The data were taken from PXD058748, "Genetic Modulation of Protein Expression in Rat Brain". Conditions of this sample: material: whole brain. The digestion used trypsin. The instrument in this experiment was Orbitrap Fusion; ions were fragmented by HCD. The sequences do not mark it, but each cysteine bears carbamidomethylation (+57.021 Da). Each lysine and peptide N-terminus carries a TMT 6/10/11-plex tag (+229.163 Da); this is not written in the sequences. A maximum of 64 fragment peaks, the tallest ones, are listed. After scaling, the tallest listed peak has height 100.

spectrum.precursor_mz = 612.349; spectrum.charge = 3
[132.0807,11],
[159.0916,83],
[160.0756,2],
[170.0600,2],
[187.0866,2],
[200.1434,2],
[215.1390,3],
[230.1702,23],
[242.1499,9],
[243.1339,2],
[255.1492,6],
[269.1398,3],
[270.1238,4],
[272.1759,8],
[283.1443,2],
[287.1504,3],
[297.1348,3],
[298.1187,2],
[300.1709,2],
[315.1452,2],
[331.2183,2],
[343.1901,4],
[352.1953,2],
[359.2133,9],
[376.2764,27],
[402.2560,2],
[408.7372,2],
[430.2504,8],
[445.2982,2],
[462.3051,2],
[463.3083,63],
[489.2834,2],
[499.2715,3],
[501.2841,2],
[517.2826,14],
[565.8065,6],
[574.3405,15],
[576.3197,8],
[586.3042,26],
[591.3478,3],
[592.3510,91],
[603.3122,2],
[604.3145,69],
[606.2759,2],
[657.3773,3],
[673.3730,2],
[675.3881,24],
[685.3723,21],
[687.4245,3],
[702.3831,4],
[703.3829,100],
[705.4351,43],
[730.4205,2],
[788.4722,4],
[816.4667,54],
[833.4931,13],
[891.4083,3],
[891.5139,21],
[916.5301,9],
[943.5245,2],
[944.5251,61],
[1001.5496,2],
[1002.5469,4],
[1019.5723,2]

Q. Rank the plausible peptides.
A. EASSVLQWLESK [0.99]

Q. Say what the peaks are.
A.
imm(W)	159.09
LE-CO internal	215.14
intact tag	230.17
LQ internal	242.15
LE internal	243.13
WL-CO internal	272.18
QW-CO internal	287.15
WL internal	300.17
QW internal	315.15
a1	331.22
b1	359.21
y1	376.28
a2	402.26
b2	430.25
y2-H2O	445.30
y2	463.31
a3	489.28
b3-H2O	499.27
y6-H2O++	501.28
b3	517.28
y3-H2O	574.34
a4	576.32
b4-H2O	586.30
y3	592.35
b4	604.31
a5	675.39
b5-H2O	685.37
y4-H2O	687.42
b5	703.38
y4	705.44
a6	788.47
b6	816.47
y5	891.51
a7	916.53
b7	944.53
y6-NH3	1002.55
y6	1019.57

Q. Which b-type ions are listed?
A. b1, b2, b3, b4, b5, b6 and b7.

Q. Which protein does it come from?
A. Microtubule-actin cross-linking factor 1 (Macf1, D3ZHV2), residues 2406 to 2417.